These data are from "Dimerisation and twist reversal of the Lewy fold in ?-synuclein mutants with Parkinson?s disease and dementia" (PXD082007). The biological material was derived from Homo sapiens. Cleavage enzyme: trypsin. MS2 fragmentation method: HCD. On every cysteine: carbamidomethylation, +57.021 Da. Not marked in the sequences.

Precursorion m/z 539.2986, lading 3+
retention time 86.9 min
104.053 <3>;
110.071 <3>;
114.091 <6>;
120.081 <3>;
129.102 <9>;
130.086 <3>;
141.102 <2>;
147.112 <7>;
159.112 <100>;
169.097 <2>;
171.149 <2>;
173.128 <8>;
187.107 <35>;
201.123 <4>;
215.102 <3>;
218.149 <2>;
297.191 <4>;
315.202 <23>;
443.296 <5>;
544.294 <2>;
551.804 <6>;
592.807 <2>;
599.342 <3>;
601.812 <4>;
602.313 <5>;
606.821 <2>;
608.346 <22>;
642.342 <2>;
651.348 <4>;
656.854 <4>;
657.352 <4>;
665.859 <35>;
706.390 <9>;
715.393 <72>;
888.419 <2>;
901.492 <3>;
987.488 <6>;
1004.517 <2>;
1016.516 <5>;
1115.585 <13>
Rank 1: SVVDLTCRLEKPAK
Chance of being right: 0.99
Mods: only the fixed ones | Molecular formula: C69H122N20O22S | Calculated mass: 1614.8763 Da | Mass error: -1.5 ppm | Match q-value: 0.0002 | Protein match: Glyceraldehyde-3-phosphate dehydrogenase (GAPDH, P04406) | Protein positions: 241-254 | Order not fixed by the main ion series: S1-V2, T6-E10
Fragment matches: y1 at 147.112, y2 at 218.149, y3 at 315.202, y4 at 443.296, y9++ at 551.804, y10++ at 608.346, y11++ at 665.859, y12++ at 715.393, b2 at 187.107, b11++ at 651.348, y1-H2O at 129.102, y1-NH3 at 130.086, y2-NH3 at 201.123, y3-H2O at 297.191, y10-H2O++ at 599.342, y11-H2O++ at 656.854, y11-NH3++ at 657.352, y12-H2O++ at 706.390, b2-H2O at 169.097, b11-H2O++ at 642.342, a2 at 159.112, internal VD at 215.102